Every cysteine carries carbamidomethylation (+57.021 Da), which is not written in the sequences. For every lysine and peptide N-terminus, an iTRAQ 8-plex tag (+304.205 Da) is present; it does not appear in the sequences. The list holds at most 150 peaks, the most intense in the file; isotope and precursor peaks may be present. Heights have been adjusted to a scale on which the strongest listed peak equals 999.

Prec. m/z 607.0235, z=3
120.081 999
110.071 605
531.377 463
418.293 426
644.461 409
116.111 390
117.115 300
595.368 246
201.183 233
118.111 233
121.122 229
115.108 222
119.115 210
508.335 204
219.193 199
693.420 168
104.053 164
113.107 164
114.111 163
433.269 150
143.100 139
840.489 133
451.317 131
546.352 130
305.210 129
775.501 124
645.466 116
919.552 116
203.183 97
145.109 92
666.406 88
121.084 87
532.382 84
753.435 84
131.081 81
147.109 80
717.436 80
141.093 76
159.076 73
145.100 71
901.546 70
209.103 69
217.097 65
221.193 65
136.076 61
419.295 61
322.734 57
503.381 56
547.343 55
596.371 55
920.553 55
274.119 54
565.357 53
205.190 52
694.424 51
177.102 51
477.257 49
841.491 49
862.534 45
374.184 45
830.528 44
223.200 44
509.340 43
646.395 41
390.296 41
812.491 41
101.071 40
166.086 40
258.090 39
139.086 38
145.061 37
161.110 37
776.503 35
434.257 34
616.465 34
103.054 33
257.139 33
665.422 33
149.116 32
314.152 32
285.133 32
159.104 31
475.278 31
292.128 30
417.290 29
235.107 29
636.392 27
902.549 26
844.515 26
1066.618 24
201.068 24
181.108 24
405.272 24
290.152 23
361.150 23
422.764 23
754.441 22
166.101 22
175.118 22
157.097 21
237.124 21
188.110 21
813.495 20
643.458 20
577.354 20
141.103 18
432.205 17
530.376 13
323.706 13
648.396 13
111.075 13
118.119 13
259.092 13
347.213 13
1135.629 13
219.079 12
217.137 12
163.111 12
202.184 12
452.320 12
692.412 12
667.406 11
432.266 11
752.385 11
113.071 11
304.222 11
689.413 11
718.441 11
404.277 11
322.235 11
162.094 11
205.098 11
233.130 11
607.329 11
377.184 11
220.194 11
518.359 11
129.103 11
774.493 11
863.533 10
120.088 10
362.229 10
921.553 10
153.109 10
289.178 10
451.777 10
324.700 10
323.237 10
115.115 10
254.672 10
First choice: LILMSGFSASGK, very strong, 99%
Elemental formula: C68[13C]14H139N19[15N]2O22S | Theoretical neutral mass: 1818.0535 Da | Mass error: -2.6 ppm | Explained intensity: 49% | Protein: gluconokinase (MAE_38500, B0JPU8) | Protein positions: 337-348 | Order not shown by the fragments: none
Ion assignments: b2+ 531.377 | b1+ 418.293 | b3+ 644.461 | tag reporter 116.111 | tag reporter 117.115 | y3+ 595.368 | tag reporter 118.111 | tag reporter 121.122 | tag reporter 115.108 | tag reporter 119.115 | y2+ 508.335 | immonium M 104.053 | tag reporter 113.107 | tag reporter 114.111 | y1+ 451.317 | whole tag 305.210 | b4+ 775.501 | b3+ 13C 645.466 | b6+ 919.552 | y4+ 666.406 | b2+ 13C 532.382 | y5+ 753.435 | b6-H2O+ 901.546 | b1+ 13C 419.295 | a2+ 503.381 | y3+ 13C 596.371 | b6+ 13C 920.553 | int SGF-H2O 274.119 | b5+ 862.534 | y2+ 13C 509.340 | a1+ 390.296 | b4+ 13C 776.503 | a3+ 616.465 | int SGF 292.128 | b6-H2O+ 13C 902.549 | b5-H2O+ 844.515 | b7+ 1066.618 | y5+ 13C 754.441 | y3-H2O+ 577.354 | y4-H2O+ 648.396 | tag reporter 118.119 | b8-H2O+ 1135.629 | y1+ 13C 452.320 | y4+ 13C 667.406 | b5+ 13C 863.533 | b6+ 13C2 921.553 | y3-H2O++ 289.178 | y4-H2O++ 324.700 | tag reporter 115.115 | y2++ 254.672

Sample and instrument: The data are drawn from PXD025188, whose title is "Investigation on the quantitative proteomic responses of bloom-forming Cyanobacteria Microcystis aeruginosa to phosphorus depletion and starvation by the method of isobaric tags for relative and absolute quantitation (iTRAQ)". Material from Microcystis aeruginosa was analysed. Conditions of this sample: strain: FACHB-905; material: cells; medium: BG-11 with varied phosphorus; time: 7 days; mixed conditions: phosphorus 5.4 mg/L (2 replicates), 0.054 mg/L (3 replicates), 0 mg/L (3 replicates); fraction: SCX fraction 5. The proteins underwent trypsin digestion. MS2 spectra: HCD, acquired on Q Exactive HF.